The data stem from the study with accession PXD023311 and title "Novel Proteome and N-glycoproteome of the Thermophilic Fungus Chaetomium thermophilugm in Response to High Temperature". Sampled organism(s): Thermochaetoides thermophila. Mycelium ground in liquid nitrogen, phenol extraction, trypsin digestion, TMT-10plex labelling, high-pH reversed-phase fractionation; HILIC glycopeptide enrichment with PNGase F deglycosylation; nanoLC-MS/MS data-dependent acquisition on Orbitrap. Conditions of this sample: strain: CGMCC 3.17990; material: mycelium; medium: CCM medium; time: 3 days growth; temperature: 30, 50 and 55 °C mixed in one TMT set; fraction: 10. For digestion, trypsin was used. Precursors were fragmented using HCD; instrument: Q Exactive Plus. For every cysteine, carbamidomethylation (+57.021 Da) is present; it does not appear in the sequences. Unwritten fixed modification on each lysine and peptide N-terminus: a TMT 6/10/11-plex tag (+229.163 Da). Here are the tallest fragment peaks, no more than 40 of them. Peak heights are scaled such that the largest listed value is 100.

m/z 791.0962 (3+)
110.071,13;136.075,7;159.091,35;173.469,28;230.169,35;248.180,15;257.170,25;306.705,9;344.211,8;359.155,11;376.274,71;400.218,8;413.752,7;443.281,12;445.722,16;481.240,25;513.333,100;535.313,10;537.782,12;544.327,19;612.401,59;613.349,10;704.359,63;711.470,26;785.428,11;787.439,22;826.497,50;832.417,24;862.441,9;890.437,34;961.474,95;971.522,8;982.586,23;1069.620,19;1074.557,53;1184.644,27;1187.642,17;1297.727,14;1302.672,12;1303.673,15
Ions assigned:
ion	m/z
y1 +K	376.274
y2 +H	513.333
y2(2+)	257.170
y3 +V	612.401
y3(2+)	306.705
y4 +V	711.470
y5 +D	826.497
y5(2+)	413.752
y7 +GV	982.586
y8 +S	1069.620
y8(2+)	535.313
y9 +D	1184.644
y10 +L	1297.727
b1 +N	344.211
b2 +V	443.281
b3 +T	544.327
b4 +C	704.359
b5 +W	890.437
b6 +A	961.474
b7 +L	1074.557
b8 +L	1187.642
b9 +D	1302.672
a5	862.441
parent-NH3(3+)	785.428
int. DSGV	359.155
Imm-H	110.071
Imm-W	159.091
intact tag	230.169
b9 M+1	1303.673
Top hit: NVTCWALLDSGVDVVHK (prob. 0.99)
Calculated monoisotopic mass: 2370.2771 Da; Precursor error: -4.4 ppm; Bonds covered: 15 of 16; Measured neutral mass: 2370.267 Da